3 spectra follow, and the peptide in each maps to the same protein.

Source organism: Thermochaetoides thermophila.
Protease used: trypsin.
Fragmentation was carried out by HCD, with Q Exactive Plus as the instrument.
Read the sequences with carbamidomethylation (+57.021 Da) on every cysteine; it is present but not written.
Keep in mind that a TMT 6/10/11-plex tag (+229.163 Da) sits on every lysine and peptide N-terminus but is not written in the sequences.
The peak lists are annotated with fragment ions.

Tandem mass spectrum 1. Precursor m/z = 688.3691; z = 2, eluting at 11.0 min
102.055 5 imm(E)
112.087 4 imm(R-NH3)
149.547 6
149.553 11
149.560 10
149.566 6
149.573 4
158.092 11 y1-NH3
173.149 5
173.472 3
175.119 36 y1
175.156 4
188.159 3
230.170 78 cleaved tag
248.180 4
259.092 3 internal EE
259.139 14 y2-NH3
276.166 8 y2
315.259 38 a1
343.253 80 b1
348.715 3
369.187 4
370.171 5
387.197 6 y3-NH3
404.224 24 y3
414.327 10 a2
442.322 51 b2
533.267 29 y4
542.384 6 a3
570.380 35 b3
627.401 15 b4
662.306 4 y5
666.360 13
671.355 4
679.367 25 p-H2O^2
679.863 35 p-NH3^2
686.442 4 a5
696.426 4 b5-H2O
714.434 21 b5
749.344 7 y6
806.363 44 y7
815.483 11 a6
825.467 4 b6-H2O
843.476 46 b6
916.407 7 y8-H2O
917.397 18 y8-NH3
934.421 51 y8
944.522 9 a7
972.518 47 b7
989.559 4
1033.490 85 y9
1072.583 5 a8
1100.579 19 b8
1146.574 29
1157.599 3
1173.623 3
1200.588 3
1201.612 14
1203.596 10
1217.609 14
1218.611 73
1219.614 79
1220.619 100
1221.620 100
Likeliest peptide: LVQGSEEQTR
Posterior probability: 99%

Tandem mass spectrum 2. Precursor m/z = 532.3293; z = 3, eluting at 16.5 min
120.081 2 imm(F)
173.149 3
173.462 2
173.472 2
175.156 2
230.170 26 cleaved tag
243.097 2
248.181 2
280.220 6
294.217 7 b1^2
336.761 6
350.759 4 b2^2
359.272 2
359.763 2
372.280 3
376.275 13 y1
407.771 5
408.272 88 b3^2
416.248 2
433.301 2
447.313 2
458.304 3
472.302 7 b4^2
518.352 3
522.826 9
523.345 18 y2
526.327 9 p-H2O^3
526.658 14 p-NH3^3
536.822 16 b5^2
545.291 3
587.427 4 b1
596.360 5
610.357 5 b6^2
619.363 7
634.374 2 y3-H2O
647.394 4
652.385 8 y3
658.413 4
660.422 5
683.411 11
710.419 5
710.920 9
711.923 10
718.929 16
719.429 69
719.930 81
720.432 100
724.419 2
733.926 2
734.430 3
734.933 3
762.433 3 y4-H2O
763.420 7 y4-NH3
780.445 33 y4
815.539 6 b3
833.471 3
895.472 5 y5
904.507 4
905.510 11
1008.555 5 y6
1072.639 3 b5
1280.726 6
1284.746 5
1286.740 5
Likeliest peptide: KLDQEFK
Posterior probability: 99%

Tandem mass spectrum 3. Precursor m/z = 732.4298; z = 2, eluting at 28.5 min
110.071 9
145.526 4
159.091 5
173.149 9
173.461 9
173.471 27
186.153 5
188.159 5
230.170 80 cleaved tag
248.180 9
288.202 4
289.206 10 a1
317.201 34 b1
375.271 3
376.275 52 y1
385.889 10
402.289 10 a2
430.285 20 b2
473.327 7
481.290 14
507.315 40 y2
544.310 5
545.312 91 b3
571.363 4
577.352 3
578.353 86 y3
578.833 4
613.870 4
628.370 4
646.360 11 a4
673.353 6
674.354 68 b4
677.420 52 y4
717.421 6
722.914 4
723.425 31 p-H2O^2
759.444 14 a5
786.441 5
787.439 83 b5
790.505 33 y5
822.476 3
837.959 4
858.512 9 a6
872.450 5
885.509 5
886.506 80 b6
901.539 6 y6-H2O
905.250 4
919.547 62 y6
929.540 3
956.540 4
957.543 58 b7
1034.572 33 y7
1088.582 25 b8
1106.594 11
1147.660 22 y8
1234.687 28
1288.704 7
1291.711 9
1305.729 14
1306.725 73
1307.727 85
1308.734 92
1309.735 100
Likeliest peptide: SLDELVAMK
Posterior probability: 99%

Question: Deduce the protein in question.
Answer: YAG7-like dimerisation domain-containing protein (CTHT_0006480, G0RYF2, Chaetomium thermophilum).

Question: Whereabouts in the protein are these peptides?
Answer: SLDELVAMK (92-100), KLDQEFK (132-138), LVQGSEEQTR (228-237).

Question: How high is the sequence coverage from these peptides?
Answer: Coverage = 26/466 residues = 6%.